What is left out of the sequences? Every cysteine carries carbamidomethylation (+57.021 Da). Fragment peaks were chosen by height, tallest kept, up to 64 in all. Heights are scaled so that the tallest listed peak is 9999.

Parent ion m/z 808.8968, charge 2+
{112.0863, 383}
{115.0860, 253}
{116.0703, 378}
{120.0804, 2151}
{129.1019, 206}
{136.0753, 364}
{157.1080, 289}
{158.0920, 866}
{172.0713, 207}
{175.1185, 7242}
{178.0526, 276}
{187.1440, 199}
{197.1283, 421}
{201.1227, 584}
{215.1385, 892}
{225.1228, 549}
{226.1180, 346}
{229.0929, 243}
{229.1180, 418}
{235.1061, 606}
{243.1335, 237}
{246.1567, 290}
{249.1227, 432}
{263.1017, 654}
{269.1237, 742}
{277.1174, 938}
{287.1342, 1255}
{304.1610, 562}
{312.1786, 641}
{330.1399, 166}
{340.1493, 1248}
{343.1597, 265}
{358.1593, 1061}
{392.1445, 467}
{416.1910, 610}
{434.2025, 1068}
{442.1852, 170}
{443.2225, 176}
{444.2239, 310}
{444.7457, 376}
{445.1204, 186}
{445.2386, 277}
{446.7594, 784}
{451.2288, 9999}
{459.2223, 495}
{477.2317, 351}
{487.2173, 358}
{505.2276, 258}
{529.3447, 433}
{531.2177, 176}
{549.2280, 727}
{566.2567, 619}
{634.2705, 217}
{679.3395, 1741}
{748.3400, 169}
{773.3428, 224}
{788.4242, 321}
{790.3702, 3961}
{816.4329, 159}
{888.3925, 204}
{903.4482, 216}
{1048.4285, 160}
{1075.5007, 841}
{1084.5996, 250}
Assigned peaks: {"175.12": "y1", "215.14": "b2", "158.09": "y1-NH3", "1075.50": "y11", "529.34": "y5", "197.13": "b2-H2O", "112.09": "immonium R-NH3", "788.42": "y8", "246.16": "y2", "157.11": "y1-H2O", "903.45": "y9", "187.14": "a2", "443.22": "b4", "330.14": "int TNN"}
Putative IDs:
#1 ITNNVGDDSGDALVAR: 99%
Mods: none; Calculated mass: 1615.7802 Da; Precursor mass error: -0.7 ppm; Bond coverage: 8 of 15; Measured neutral mass: 1615.779 Da

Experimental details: Proteolysis was carried out with trypsin. For these measurements the instrument was Q Exactive and fragmentation was done by HCD.